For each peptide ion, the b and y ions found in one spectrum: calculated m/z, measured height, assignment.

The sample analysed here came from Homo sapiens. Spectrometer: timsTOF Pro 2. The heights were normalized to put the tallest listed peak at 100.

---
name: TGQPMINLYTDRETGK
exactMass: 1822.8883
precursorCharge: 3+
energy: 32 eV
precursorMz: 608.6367
mz: [287.135, 295.666, 403.704, 434.225, 590.326, 598.799, 655.341, 705.353, 720.861, 742.355, 769.388, 806.400, 839.399, 855.439, 969.464, 1082.548, 1196.591, 1309.675, 1440.715]
intensity: [71, 8, 95, 47, 47, 93, 100, 61, 70, 8, 83, 47, 35, 45, 52, 32, 54, 8, 46]
ann: ["b3", "y5^2+", "y7^2+", "y4", "y5", "y10^2+", "y11^2+", "y6", "y12^2+", "b7", "y13^2+", "y7", "b15^2+", "b8", "y8", "y9", "y10", "y11", "y12"]

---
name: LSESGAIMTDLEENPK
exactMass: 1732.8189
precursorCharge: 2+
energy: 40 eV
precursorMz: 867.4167
mz: [244.166, 330.166, 358.208, 417.198, 474.219, 487.251, 545.257, 616.294, 658.341, 729.378, 789.381, 844.405, 945.452, 1076.493, 1118.540, 1189.577, 1260.614, 1317.635, 1404.667, 1490.668, 1533.710]
intensity: [57, 46, 100, 47, 21, 9, 61, 50, 41, 63, 69, 28, 68, 11, 35, 21, 25, 34, 48, 55, 21]
ann: ["y2", "b3", "y3", "b4", "b5", "y4", "b6", "y5", "b7", "y6", "b8", "y7", "y8", "y9", "b11", "y10", "y11", "y12", "y13", "b14", "y14"]

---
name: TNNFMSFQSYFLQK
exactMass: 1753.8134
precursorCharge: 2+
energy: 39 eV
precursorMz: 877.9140
mz: [275.171, 330.141, 388.255, 477.209, 535.324, 608.250, 698.387, 785.419, 913.478, 970.409, 1060.546, 1147.578, 1278.619, 1425.687, 1608.715]
intensity: [90, 100, 59, 92, 50, 60, 35, 25, 80, 33, 12, 77, 26, 40, 10]
ann: ["y2", "b3", "y3", "b4", "y4", "b5", "y5", "y6", "y7", "b8", "y8", "y9", "y10", "y11", "b13"]

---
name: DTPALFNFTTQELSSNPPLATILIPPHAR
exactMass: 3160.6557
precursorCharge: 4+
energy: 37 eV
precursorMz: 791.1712
mz: [385.172, 498.256, 509.314, 577.320, 645.324, 690.405, 698.427, 755.449, 759.367, 803.489, 842.481, 899.023, 906.436, 916.573, 1017.620, 1088.657, 1108.531, 1201.742, 1236.589, 1298.794]
intensity: [24, 32, 37, 100, 23, 28, 41, 32, 25, 17, 36, 10, 28, 27, 17, 10, 32, 36, 20, 11]
ann: ["b4", "b5", "y9^2+", "y5", "b6", "y6", "y13^2+", "y14^2+", "b7", "y7", "y16^2+", "y17^2+", "b8", "y8", "y9", "y10", "b10", "y11", "b11", "y12"]

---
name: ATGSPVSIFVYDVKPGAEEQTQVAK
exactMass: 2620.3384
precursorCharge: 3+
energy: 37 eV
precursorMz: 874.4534
mz: [317.146, 674.383, 692.875, 750.389, 831.920, 881.455, 954.989, 959.520, 974.489, 1055.047, 1104.581, 1153.071, 1153.107, 1157.580, 1225.134, 1237.610]
intensity: [65, 7, 25, 50, 100, 53, 65, 74, 7, 37, 71, 44, 52, 47, 75, 43]
ann: ["b4", "y6", "y13^2+", "y14^2+", "y15^2+", "y16^2+", "y17^2+", "b10", "b19^2+", "y19^2+", "y20^2+", "b22^2+", "y21^2+", "y11", "y23^2+", "b12"]

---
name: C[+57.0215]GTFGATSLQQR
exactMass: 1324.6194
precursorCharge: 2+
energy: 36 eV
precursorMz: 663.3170
mz: [218.059, 319.107, 431.236, 544.320, 631.352, 732.400, 803.437, 860.458, 1007.527, 1108.575, 1151.515, 1165.596]
intensity: [58, 74, 38, 31, 77, 48, 36, 96, 100, 39, 7, 37]
ann: ["b2", "b3", "y3", "y4", "y5", "y6", "y7", "y8", "y9", "y10", "b11", "y11"]

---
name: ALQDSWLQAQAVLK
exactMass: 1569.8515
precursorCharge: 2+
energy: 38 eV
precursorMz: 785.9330
mz: [430.302, 515.246, 629.398, 757.457, 814.409, 870.541, 1056.620, 1143.652]
intensity: [80, 88, 100, 54, 58, 20, 33, 26]
ann: ["y4", "b5", "y6", "y7", "b7", "y8", "y9", "y10"]

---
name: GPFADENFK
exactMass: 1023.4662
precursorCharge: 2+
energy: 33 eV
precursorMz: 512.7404
mz: [294.181, 302.150, 373.187, 408.224, 537.267, 617.257, 652.294, 723.331, 870.399, 967.452]
intensity: [49, 27, 36, 75, 57, 28, 56, 100, 72, 19]
ann: ["y2", "b3", "b4", "y3", "y4", "b6", "y5", "y6", "y7", "y8"]

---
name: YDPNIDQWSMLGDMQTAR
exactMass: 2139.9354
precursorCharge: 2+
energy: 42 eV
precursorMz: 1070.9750
mz: [475.262, 490.193, 603.277, 606.303, 778.351, 846.363, 891.435, 1032.442, 1109.508, 1423.646, 1538.673]
intensity: [55, 63, 86, 15, 49, 68, 15, 35, 100, 34, 15]
ann: ["y4", "b4", "b5", "y5", "y7", "b7", "y8", "b8", "y10", "y12", "y13"]